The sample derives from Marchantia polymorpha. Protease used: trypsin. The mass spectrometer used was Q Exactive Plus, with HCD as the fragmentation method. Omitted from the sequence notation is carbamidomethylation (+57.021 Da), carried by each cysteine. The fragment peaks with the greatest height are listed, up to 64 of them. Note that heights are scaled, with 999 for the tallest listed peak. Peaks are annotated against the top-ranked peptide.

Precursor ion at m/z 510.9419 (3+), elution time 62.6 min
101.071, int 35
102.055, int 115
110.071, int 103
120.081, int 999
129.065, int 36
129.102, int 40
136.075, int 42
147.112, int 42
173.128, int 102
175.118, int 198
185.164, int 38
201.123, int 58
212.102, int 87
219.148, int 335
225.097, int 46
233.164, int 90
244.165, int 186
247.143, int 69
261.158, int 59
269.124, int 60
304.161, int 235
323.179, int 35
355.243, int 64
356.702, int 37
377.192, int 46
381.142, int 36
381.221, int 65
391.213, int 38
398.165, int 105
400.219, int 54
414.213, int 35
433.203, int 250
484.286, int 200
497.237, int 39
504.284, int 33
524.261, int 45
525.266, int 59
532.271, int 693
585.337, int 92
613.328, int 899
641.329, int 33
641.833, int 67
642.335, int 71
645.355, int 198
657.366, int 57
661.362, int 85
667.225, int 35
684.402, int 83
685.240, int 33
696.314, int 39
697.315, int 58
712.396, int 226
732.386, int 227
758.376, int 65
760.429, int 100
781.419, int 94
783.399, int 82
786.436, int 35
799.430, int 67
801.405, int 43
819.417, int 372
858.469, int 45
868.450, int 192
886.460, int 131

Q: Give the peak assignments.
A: y1 = 175.12 | y2 = 304.16 | y3 = 433.20 | y4 = 532.27 | y5 = 645.36 | y5 2+ = 323.18 | y6 = 732.39 | y7 = 819.42 | b3 = 355.24 | b4 = 484.29 | b5 = 613.33 | b6 = 712.40 | b6 2+ = 356.70 | b7 = 799.43 | b7 2+ = 400.22 | b8 = 886.46 | y7-H2O = 801.41 | b2-NH3 2+ = 120.08 | b7-H2O = 781.42 | b7-H2O 2+ = 391.21 | b8-H2O = 868.45 | a5 = 585.34 | a6 = 684.40 | a8 = 858.47 | internal SI-CO = 173.13 | internal SI = 201.12 | imm(E) = 102.06

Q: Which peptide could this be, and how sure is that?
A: RVVEEVSSIVEER
Reliability: 99%
Other candidates: none in contention

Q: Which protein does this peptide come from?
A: Geranylgeranyl diphosphate synthase (AXG93_2253s1070, A0A176VUZ2), residues 175 to 187.